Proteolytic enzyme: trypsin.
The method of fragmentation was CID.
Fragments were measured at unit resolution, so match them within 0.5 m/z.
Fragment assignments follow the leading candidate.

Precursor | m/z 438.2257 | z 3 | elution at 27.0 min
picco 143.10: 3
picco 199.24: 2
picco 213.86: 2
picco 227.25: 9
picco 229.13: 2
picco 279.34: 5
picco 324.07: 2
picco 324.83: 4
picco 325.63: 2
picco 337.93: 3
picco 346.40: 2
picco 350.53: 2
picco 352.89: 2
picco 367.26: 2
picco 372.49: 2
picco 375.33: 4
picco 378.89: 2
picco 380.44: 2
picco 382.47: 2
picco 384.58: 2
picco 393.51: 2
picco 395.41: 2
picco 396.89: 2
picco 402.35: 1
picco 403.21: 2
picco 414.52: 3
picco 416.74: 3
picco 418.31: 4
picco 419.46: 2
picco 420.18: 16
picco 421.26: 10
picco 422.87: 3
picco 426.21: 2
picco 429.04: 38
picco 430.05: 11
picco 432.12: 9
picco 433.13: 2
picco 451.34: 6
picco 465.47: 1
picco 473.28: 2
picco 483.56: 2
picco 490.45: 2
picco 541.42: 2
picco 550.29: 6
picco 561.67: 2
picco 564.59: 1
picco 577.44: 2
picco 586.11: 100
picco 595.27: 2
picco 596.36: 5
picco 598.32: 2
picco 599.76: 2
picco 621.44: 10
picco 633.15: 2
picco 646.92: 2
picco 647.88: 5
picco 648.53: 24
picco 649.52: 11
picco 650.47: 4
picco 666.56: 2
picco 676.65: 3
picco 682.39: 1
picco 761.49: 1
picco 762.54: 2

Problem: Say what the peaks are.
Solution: b_2 = 143.10, b_9²⁺ = 432.12, y_3 = 451.34, y_10²⁺ = 586.11, y_11²⁺ = 621.44

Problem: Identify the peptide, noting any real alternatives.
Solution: AAAEHEGPVYIR
Assignment confidence: very strong

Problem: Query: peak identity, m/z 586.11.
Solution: The signal at m/z 586.11 corresponds to y_10²⁺, namely the last 10 residues (AEHEGPVYIR), charge 2+.

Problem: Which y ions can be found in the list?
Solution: y3, y10 and y11.

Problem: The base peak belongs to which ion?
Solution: Peak m/z 586.11 -> y_10²⁺: the last 10 residues (AEHEGPVYIR), charge 2+.